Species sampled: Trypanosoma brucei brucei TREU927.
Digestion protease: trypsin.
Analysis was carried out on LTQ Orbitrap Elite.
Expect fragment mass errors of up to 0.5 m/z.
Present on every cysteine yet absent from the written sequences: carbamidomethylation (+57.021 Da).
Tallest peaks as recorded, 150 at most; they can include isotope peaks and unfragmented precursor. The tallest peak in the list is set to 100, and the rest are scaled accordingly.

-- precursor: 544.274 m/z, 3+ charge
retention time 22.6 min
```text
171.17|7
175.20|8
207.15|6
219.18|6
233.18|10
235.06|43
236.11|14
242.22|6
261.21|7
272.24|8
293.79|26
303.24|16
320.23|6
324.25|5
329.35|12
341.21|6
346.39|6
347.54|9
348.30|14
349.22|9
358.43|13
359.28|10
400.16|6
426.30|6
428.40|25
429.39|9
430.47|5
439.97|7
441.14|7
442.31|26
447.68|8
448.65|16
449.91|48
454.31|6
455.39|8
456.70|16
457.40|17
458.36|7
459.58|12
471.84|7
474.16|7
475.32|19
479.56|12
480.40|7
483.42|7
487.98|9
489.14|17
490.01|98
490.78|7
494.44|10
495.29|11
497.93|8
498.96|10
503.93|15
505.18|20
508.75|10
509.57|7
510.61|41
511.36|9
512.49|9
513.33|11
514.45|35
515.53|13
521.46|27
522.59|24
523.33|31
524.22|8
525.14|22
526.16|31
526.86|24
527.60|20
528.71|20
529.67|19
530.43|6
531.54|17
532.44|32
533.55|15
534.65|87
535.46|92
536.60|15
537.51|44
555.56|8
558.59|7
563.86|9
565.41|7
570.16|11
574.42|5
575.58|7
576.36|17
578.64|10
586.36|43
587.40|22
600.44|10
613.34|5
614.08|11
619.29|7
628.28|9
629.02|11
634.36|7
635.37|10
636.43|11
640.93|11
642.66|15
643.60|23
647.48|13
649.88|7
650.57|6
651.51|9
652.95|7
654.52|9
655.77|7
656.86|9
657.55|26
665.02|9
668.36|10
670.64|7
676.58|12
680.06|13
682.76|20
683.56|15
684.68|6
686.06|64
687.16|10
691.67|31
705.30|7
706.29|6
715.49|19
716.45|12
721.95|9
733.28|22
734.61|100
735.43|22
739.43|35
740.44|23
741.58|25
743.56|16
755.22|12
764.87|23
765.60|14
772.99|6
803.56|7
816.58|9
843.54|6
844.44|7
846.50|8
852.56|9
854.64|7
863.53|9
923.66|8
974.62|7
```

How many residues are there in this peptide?
It has 14 residues.

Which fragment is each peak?
y13(2+) (734.61), y13(3+) (490.01), y12(2+) (686.06), y8(2+) (449.91), y5 (586.36), y9(2+) (514.45), b9(2+) (523.33), y5 isotope (587.40), b6 (733.28), b4 (505.18), y4 (489.14), y2 (303.24), a2 (233.18), b11(2+) (600.44), y10(2+) (563.86), b8(2+) (487.98), b12(2+) (665.02), y1 (175.20), b7 (846.50), b2 (261.21), b8 (974.62)

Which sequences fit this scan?
YPDEVELKAPGEQR, 0.99

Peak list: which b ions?
b2, b4, b6, b7, b8, b9, b11 and b12.

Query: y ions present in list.
y1, y2, y4, y5, y8, y9, y10, y12 and y13.

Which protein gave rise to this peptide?
Pentacotripeptide-repeat region of PRORP domain-containing protein (Tb03.26J7.930, Q580I7), residues 624 to 637.

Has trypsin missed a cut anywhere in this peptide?
Yes, 1; the enzyme did not cut after K8.